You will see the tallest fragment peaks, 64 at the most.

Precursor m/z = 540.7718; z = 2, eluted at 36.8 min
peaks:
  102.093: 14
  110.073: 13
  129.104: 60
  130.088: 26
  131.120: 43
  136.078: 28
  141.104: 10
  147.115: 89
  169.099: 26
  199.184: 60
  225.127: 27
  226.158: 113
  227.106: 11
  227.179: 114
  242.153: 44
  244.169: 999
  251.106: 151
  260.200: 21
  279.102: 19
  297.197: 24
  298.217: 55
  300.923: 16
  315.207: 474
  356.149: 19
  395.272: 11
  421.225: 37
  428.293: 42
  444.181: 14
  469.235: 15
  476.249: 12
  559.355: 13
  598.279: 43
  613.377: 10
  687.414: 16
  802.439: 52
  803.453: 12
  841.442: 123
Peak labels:
a2+	251.106
y1+	147.115
y1-H2O+	129.104
y7+	802.439
imm Y	136.078
y1-NH3+	130.088
y2+	260.200
b2+	279.102
y6+	687.414
y5+	559.355
Putative peptide: DYDQEAVLK
Reliability: probable
PTMs: none
Theoretical neutral mass: 1079.5135 Da
Explained intensity: 17%
Protein's organism: Carnobacterium divergens
Neutral mass: 1079.529 Da

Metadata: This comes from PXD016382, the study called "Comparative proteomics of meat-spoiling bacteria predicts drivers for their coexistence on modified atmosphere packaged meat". The sample: material: bacterial cells; medium: meat simulation medium; time: exponential growth phase. Proteins were digested with trypsin. Acquired on Q Exactive HF-X with HCD.